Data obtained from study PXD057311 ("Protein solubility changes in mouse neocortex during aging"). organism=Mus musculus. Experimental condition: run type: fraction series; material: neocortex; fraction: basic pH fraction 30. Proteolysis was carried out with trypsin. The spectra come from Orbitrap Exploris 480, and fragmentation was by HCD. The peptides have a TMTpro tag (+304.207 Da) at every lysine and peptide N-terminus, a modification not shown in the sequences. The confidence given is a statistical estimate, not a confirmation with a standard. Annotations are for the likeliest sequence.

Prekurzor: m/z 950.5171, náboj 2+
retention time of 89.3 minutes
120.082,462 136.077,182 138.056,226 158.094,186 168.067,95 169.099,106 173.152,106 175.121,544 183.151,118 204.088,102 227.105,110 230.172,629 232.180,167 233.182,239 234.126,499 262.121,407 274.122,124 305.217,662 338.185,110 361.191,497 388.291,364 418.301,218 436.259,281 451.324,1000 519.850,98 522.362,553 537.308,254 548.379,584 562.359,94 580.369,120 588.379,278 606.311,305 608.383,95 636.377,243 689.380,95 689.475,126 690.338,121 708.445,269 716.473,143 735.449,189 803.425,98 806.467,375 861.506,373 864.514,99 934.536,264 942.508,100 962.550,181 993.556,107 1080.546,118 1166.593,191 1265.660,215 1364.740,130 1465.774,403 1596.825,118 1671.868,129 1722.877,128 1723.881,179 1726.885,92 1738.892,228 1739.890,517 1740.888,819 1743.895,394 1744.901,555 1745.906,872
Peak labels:
ion	m/z
imm. Y	136.077
y_1-NH3	158.094
y_1	175.121
whole tag	305.217
y_2	338.185
b_1	436.259
b_2	537.308
a_3	608.383
b_3	636.377
y_6	690.338
b_4	735.449
y_7	803.425
b_6	934.536
Plausible peptides:
- MTVVQAYIGGTHYR (probable)
Chemical formula: C79[13C]7H135N21[15N]2O23S | Calculated monoisotopic mass: 1898.9997 Da | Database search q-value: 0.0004 | Protein: Plasma membrane calcium-transporting ATPase 4 (Atp2b4, Q6Q477) | Position in protein: 476-489 | Organism: Mus musculus | Order not fixed by the main ion series: Q5-A6, G9-H12